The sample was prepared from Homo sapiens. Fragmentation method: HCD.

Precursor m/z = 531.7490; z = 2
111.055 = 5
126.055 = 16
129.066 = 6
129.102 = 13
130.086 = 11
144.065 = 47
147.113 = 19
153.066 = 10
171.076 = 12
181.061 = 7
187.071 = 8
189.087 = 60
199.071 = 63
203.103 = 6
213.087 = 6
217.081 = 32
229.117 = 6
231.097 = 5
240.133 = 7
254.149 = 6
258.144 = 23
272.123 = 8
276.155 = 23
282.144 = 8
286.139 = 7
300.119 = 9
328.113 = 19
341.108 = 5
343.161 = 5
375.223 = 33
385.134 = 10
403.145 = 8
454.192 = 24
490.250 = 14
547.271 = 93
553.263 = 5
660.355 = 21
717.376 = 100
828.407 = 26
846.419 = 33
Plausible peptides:
1) DTEGLGDVEK (99%)
Modified residues: none | Monoisotopic mass: 1061.4877 Da | Matched intensity: 80% | Bond coverage: 8 of 9 | Precursor neutral mass: 1061.483 Da | Residues the ladder does not order: D1-T2
Peak identities: 147.113 = y1, 276.155 = y2, 375.223 = y3, 490.250 = y4, 547.271 = y5, 660.355 = y6, 717.376 = y7, 846.419 = y8, 217.081 = b2, 403.145 = b4, 129.102 = y1-H2O, 130.086 = y1-NH3, 258.144 = y2-H2O, 828.407 = y8-H2O, 199.071 = b2-H2O, 328.113 = b3-H2O, 385.134 = b4-H2O, 189.087 = a2, 187.071 = EG internal, 203.103 = TE-CO internal, 213.087 = TE-H2O internal, 229.117 = VE internal, 231.097 = TE internal, 272.123 = GDV internal, 286.139 = LGD internal, 343.161 = GLGD internal